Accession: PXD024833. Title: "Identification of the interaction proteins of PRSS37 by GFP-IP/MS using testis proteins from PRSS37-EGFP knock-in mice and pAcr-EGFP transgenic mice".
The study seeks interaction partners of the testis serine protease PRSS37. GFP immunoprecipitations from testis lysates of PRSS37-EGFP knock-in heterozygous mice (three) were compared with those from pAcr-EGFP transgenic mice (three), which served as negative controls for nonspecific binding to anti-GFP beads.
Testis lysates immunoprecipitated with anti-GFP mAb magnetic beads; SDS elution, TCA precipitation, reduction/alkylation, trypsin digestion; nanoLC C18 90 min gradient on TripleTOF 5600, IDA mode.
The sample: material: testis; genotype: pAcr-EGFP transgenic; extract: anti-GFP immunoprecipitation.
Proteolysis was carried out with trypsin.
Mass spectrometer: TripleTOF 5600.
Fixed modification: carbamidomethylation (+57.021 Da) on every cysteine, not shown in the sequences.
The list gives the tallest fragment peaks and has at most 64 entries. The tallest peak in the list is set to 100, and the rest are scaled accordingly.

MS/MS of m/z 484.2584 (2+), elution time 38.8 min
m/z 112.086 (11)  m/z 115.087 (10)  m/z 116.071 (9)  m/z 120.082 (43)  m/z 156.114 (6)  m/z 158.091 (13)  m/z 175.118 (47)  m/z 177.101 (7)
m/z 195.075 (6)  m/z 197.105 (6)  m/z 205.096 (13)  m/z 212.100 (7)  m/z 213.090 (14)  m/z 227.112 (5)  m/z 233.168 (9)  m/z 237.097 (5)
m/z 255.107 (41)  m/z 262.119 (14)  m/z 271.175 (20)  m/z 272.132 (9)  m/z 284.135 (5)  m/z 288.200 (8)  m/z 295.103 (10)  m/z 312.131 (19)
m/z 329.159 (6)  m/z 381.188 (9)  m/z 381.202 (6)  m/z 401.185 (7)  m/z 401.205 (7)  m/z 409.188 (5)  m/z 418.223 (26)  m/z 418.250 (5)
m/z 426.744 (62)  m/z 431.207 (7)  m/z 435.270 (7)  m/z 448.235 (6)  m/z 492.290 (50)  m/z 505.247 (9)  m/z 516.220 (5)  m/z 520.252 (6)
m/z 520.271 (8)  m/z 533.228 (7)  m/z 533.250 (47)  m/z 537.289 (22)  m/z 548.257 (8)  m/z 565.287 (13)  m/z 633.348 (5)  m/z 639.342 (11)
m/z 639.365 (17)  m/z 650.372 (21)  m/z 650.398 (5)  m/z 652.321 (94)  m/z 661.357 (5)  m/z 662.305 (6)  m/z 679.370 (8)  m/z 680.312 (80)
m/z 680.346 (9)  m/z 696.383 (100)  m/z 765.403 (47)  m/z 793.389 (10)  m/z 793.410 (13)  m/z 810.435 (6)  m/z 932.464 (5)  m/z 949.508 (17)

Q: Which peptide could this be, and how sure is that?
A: DRGFGFIR
Probability correct: 99%
Alternative assignments: -

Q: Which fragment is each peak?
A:
112.086  imm. R-NH3
120.082  imm. F
158.091  y1-NH3
175.118  y1
177.101  int GF-CO
205.096  int GF
255.107  b2-NH3
262.119  int GFG
271.175  y2-NH3
272.132  b2
288.200  y2
312.131  b3-NH3
329.159  b3
409.188  int GFGF
418.250  y3-NH3
426.744  y7(2+)
435.270  y3
492.290  y4
505.247  a5
516.220  b5-NH3
533.250  b5
639.365  y5
652.321  a6
662.305  b6-H2O
680.312  b6
696.383  y6
765.403  a7
793.389  b7

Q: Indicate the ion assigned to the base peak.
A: m/z 696.383 = y6; the last 6 residues (GFGFIR), charge 1+.

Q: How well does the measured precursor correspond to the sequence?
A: The error is -1.3 ppm, given a calculated m/z of 484.2591.